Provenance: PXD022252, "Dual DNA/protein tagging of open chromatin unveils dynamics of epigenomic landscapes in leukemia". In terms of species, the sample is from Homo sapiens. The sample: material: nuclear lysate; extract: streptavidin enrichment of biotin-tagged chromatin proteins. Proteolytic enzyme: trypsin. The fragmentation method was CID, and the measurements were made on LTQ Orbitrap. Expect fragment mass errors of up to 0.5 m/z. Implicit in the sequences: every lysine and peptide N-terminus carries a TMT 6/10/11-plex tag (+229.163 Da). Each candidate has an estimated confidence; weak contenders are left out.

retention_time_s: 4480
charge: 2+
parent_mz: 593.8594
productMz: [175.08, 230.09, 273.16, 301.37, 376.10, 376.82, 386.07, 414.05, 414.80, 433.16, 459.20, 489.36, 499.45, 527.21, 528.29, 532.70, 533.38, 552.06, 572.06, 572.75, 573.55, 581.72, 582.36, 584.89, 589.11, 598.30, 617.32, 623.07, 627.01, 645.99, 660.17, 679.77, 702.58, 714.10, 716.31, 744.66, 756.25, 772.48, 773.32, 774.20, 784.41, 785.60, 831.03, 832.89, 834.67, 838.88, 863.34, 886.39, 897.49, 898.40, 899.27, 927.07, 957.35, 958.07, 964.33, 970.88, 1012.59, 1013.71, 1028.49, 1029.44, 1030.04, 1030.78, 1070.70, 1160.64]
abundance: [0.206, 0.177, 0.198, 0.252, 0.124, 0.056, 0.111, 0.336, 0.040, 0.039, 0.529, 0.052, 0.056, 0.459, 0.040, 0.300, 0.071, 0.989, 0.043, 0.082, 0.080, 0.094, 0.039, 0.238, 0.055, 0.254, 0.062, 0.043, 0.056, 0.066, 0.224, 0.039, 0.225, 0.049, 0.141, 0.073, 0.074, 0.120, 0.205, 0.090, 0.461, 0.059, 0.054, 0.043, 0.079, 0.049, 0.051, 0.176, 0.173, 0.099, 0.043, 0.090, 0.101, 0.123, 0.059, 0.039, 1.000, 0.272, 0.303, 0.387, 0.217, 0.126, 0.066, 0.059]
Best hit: ALLAWLDR
ID confidence: 99%
Other contenders: none
Molecular formula: C53[13C]4H92N13[15N]O13
Calculated mass: 1185.7073 Da
Precursor mass error: -2.6 ppm
Bond coverage: 7 of 7
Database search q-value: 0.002
Precursor neutral mass: 1185.704 Da
Order taken from the database: none
Fragment matches: 175.08 -> y1, 273.16 -> a1, 386.07 -> a2 or y3-NH3, 414.05 -> b2, 499.45 -> a3, 527.21 -> b3, 528.29 -> b3 M+1, 572.06 -> y4-NH3, 584.89 -> parent-H2O++, 589.11 -> y4, 598.30 -> b4, 660.17 -> y5, 773.32 -> y6, 774.20 -> y6 M+1, 784.41 -> b5, 785.60 -> b5 M+1, 886.39 -> y7, 897.49 -> b6, 898.40 -> b6 M+1, 1012.59 -> b7, 1013.71 -> b7 M+1